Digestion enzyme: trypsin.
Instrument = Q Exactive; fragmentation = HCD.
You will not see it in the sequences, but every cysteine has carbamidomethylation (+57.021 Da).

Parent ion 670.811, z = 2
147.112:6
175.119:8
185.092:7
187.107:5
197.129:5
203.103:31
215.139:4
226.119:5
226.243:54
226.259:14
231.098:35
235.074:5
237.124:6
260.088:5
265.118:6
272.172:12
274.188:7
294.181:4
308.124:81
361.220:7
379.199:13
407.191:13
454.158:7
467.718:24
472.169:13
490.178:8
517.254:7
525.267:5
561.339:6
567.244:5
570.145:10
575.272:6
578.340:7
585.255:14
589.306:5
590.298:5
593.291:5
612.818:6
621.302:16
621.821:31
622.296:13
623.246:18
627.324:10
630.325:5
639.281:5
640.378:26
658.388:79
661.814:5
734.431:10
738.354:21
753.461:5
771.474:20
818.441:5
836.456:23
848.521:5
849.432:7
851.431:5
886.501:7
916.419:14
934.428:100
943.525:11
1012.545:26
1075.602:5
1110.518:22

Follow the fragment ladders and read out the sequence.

The 2+ precursor ion, m/z 670.811, has neutral mass 1339.607 Da.

y ladder, starting at 19.018 for water plus a proton, read from the C-terminus:
y1 175.119: +156.101 = R
y2 274.188: +99.069 = V
y3 361.220: +87.032 = S
y5 561.339: +200.119 = a gap that may be L/I + S, or T + V (this step gives no order)
y6 658.388: +97.049 = P
y7 771.474: +113.086 = L/I
y8 886.501: +115.027 = D
y9 943.525: +57.024 = G
y10 1110.518: +166.993 = S(+79.97)
Step from the last y ion to MH+: 230.10 = a gap that may be E + T, or M + V (this step gives no order)

For the b series, read from the N-terminus and start from a proton (1.007):
b2 231.098: +230.091 = a gap that may be E + T, or M + V (this step gives no order)
b ion 570.145: +339.047 = a stretch of undetermined residues

That gives (230.091 Da)S(+79.97)GDLP(200.119 Da)SVR; these steps do not settle the rest. L = Leu or Ile.

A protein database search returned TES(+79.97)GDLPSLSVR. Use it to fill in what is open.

TE weighs 230.090, for the gap of 230.091.
SL weighs 200.116, for the gap of 200.119.
Calculated mass 1339.602 Da; observed 1339.607 Da.

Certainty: 0.99
Annotation:
175.119: y1
203.103: a2
231.098: b2
274.188: y2
361.220: y3
472.169: b5-H3PO4
561.339: y5
570.145: b5
585.255: b6-H3PO4
621.821: precursor-H3PO4(2+)
640.378: y6-H2O
658.388: y6
753.461: y7-H2O
771.474: y7
886.501: y8
943.525: y9
1012.545: y10-H3PO4
1110.518: y10